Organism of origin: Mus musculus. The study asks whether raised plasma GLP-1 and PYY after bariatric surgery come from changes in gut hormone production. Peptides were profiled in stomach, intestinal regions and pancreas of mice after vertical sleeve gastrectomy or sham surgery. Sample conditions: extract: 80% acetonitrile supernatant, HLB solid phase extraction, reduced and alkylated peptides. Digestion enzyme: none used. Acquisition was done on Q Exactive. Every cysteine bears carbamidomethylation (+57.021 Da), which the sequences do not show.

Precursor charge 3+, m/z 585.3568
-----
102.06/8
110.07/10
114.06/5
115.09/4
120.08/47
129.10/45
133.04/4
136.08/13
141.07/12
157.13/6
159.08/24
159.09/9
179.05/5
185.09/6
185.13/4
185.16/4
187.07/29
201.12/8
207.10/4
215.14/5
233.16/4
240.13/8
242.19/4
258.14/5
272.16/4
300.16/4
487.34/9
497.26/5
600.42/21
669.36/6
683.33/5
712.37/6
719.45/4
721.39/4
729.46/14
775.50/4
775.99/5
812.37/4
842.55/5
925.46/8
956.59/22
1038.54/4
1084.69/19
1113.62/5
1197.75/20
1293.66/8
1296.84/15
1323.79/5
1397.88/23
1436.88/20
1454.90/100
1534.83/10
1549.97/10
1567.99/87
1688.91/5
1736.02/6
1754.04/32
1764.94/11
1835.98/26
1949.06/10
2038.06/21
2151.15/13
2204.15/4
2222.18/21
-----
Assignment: GELGTVLKNLELARKL (confidence 99%)
PTMs: none
Monoisotopic mass: 1753.0462 Da
Precursor mass error: +1.4 ppm
Organism: Mus musculus
Neutral mass: 1753.049 Da
Residues the ladder does not order: G1-E2, V6-L7, A13-L16
Marked peaks: 102.06 -> E immonium, 157.13 -> int. LA-28, 159.08 -> a2, 185.13 -> int. LA, 187.07 -> b2, 201.12 -> int. TV, 240.13 -> int. GTV-18, 242.19 -> y2-18, 258.14 -> int. GTV, 272.16 -> a3, 300.16 -> b3, 487.34 -> y4, 600.42 -> y5, 719.45 -> y13-17(2+), 729.46 -> y6, 775.50 -> y14-18(2+), 775.99 -> y14-17(2+), 842.55 -> y7, 956.59 -> y8, 1084.69 -> y9, 1296.84 -> y11, 1397.88 -> y12, 1436.88 -> y13-18, 1454.90 -> y13, 1549.97 -> y14-18, 1567.99 -> y14